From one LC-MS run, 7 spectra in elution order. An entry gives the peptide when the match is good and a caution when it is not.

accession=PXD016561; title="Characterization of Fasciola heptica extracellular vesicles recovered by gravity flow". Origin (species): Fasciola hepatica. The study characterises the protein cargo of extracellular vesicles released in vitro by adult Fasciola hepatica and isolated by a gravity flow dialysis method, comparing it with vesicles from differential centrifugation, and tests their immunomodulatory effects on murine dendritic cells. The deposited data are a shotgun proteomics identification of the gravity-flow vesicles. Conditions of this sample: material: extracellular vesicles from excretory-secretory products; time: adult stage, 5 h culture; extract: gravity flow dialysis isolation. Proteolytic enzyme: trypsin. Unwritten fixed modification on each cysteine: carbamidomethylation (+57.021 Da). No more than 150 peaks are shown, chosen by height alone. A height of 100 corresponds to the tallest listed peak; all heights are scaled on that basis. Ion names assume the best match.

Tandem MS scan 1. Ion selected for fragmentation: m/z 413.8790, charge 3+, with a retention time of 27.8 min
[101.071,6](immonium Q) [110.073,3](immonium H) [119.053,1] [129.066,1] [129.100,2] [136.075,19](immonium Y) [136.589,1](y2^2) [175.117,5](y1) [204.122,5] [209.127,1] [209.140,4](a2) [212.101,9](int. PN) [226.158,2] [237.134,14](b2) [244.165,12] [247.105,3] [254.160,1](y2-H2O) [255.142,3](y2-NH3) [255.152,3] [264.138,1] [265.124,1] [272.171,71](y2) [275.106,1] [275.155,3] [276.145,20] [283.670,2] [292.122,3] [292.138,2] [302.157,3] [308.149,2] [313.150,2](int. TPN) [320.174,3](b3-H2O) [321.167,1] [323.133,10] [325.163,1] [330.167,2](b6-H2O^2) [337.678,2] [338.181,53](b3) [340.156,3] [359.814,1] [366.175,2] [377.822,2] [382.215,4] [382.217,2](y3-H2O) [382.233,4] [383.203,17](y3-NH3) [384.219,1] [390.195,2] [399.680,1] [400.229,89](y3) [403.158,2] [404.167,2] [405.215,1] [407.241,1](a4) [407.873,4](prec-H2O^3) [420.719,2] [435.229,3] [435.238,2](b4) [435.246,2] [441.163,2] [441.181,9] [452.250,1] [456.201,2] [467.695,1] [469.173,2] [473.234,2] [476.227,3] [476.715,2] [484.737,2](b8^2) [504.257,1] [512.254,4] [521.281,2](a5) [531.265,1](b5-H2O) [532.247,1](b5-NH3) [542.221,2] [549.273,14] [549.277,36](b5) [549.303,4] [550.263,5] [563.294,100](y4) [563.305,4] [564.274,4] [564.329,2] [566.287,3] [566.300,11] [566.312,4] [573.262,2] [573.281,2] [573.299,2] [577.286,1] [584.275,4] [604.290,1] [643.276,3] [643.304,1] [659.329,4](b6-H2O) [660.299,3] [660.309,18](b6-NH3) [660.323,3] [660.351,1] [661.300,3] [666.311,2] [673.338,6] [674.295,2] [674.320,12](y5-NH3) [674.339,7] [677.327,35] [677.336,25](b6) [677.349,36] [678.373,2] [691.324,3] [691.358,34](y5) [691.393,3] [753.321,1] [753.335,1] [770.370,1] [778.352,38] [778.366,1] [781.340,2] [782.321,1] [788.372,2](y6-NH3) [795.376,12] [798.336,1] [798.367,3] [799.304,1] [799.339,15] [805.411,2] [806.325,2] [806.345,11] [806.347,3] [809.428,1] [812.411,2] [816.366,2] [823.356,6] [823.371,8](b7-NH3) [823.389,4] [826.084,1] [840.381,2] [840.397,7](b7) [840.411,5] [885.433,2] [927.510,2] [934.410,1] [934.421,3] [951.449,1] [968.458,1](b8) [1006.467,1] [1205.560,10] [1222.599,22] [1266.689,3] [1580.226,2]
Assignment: HVTPNQYQPR, confident, 99%
Modified residues: none
Formula: C54H82N18O16
Theoretical neutral mass: 1238.6156 Da
Error: -0.4 ppm
Share of listed intensity explained: 54%
Species: Fasciola hepatica

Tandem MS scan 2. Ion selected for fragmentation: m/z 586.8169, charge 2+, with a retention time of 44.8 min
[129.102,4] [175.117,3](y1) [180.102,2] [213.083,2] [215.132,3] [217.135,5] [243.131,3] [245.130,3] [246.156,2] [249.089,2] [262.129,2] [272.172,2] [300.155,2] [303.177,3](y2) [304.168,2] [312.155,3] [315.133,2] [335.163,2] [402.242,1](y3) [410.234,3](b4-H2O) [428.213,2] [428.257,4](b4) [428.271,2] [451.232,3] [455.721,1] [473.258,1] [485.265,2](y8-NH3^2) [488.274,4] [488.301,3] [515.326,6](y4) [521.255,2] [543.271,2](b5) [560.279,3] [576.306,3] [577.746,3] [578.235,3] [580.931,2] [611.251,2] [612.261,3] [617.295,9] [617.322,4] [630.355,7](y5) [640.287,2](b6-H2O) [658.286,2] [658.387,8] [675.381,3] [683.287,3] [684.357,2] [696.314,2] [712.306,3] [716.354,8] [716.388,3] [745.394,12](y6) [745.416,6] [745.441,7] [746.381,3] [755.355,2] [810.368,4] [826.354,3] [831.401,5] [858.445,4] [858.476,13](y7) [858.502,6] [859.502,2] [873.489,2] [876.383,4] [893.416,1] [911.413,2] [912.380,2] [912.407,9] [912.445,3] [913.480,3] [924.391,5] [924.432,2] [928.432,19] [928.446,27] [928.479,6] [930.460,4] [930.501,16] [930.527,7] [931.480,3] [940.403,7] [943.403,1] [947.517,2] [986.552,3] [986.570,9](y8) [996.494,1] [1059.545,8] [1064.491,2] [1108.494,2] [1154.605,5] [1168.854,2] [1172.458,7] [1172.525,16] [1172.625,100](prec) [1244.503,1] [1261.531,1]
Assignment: GEKLDDLVQR, probable, 90%
Modified residues: none
Formula: C49H85N15O18
Theoretical neutral mass: 1171.6197 Da
Error: -0.4 ppm
Share of listed intensity explained: 33%
Species: Fasciola hepatica

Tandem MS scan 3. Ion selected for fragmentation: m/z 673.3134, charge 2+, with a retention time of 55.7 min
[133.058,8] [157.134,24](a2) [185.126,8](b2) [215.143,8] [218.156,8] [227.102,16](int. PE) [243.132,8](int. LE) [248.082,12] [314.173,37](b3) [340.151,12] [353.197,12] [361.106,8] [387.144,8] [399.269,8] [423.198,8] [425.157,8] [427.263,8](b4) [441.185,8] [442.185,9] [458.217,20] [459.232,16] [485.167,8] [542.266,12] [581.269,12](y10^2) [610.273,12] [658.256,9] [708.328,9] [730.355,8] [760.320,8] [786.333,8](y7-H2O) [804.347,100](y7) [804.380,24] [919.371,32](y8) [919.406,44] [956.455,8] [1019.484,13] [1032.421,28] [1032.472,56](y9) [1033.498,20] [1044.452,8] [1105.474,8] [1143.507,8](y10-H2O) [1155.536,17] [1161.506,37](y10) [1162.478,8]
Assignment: ALEIDPECAEAK, likely, 80% or something unlisted, unlikely, 20%

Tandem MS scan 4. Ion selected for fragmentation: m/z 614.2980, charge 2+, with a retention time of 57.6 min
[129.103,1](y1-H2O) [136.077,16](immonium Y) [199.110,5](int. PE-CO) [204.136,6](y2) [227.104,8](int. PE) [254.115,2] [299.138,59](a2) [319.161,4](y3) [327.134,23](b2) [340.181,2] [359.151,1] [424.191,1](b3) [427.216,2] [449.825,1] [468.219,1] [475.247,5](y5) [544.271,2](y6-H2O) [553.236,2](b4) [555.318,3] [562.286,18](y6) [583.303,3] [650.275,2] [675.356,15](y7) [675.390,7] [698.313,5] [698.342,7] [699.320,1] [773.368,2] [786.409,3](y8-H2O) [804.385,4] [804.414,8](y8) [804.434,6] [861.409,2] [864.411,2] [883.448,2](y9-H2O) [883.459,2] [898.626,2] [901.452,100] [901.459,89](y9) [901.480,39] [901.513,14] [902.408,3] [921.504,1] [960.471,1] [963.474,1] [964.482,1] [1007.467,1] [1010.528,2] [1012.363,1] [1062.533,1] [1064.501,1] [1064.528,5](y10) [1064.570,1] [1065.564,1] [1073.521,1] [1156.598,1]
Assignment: YYPEISGVDGK, confident, 99%
Modified residues: none
Formula: C56H82N12O19
Theoretical neutral mass: 1226.5819 Da
Error: -0.4 ppm
Share of listed intensity explained: 55%
Species: Fasciola hepatica

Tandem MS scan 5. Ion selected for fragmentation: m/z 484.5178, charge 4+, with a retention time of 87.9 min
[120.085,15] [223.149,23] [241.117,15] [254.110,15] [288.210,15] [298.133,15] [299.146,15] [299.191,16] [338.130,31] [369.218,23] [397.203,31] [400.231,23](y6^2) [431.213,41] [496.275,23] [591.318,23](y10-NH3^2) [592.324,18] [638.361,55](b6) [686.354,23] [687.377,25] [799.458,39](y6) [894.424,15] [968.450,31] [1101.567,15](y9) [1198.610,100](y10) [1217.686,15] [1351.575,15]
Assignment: VIQPEAVPNSTLNFHIR, probable, 90%
Modified residues: none
Formula: C87H139N25O25
Theoretical neutral mass: 1934.0374 Da
Error: +2.4 ppm
Share of listed intensity explained: 38%
Species: Fasciola hepatica

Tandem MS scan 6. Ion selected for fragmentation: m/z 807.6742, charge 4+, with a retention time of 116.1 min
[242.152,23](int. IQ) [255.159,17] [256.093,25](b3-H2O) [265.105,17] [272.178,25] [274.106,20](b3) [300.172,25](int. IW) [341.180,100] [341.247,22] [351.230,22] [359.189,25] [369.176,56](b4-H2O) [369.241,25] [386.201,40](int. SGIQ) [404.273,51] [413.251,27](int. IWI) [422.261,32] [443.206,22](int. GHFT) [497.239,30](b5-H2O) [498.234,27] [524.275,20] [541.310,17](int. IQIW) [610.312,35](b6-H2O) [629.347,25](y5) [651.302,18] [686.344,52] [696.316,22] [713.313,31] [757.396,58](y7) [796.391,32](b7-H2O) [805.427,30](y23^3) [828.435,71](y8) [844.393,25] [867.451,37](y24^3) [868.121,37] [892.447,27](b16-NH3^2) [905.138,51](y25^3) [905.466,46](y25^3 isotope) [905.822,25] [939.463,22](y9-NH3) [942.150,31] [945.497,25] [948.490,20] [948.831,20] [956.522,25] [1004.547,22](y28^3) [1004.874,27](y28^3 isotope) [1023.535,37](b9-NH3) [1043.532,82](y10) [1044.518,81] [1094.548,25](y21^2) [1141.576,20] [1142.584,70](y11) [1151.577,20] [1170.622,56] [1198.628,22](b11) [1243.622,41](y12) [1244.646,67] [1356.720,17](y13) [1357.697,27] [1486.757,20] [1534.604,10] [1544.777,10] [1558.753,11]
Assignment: ESGIQIWILTGDKEETAITVSQAAGHFTPK, probable, 90%
Modified residues: none
Formula: C144H227N37O47
Theoretical neutral mass: 3226.6510 Da
Error: +5.2 ppm
Share of listed intensity explained: 51%
Species: Fasciola hepatica

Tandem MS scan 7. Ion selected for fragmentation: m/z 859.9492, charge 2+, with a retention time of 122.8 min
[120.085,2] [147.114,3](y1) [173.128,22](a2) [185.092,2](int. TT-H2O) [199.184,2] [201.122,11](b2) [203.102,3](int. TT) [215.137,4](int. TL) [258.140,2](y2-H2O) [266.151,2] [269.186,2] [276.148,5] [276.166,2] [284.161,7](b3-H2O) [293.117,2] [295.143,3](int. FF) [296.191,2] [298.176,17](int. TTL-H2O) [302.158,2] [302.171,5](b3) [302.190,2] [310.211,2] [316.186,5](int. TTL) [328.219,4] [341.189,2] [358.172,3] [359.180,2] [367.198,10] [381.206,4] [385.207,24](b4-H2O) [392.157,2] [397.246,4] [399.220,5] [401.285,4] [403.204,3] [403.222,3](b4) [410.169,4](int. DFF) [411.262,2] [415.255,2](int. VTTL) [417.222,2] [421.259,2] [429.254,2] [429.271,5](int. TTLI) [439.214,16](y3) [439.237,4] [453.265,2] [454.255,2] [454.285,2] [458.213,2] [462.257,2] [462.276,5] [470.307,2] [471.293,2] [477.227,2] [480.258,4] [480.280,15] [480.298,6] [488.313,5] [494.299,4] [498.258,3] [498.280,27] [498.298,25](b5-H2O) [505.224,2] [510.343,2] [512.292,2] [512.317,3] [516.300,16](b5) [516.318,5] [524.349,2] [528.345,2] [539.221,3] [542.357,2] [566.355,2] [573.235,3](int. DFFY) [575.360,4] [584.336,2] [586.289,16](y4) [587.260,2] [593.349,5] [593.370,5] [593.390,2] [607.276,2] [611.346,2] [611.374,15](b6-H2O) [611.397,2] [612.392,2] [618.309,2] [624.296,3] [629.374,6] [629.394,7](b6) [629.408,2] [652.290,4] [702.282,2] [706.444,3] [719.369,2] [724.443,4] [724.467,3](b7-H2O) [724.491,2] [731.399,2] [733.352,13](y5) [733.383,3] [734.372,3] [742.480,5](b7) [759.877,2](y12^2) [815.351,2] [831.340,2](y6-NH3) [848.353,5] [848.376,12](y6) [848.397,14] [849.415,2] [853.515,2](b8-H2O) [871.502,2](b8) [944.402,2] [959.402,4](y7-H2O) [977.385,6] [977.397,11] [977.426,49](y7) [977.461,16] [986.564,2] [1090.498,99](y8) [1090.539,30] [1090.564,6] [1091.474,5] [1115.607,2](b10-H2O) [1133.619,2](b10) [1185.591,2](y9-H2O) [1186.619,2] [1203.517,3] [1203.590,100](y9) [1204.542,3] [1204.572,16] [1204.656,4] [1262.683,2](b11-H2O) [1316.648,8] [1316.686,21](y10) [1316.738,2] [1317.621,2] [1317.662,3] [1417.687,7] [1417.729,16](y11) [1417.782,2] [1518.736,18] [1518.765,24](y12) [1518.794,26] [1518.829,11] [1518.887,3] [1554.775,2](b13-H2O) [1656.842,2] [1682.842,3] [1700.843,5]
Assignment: TVTTLILEDFFYEK, confident, 99%
Modified residues: none
Formula: C82H123N15O25
Theoretical neutral mass: 1717.8815 Da
Error: +1.4 ppm
Share of listed intensity explained: 55%
Species: Fasciola hepatica